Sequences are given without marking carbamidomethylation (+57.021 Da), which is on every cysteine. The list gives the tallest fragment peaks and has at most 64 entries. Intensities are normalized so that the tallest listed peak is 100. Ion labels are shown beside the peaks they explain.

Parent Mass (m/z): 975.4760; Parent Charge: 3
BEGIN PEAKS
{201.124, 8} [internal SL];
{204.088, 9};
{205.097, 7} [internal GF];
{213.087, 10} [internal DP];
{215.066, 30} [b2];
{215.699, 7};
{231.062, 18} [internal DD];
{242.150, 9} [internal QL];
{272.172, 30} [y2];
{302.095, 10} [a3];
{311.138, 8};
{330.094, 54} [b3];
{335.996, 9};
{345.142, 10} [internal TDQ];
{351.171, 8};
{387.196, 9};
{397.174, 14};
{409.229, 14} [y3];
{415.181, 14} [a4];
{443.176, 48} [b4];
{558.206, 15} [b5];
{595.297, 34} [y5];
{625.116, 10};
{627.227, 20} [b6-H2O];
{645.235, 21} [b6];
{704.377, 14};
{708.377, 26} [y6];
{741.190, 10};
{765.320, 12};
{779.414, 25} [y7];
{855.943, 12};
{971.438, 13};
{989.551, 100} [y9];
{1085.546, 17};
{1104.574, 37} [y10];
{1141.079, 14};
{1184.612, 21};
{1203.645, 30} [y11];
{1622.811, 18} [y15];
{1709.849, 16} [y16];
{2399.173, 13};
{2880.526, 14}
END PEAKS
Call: [Acetyl]-GDDLDSLTDQLSSGFQVDPLALGEHPR
P(correct): 0.90
Formula: C125H194N34O47
Bond coverage: 15 of 26

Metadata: The peptides come from proteins digested with trypsin. For these spectra the fragmentation method was HCD.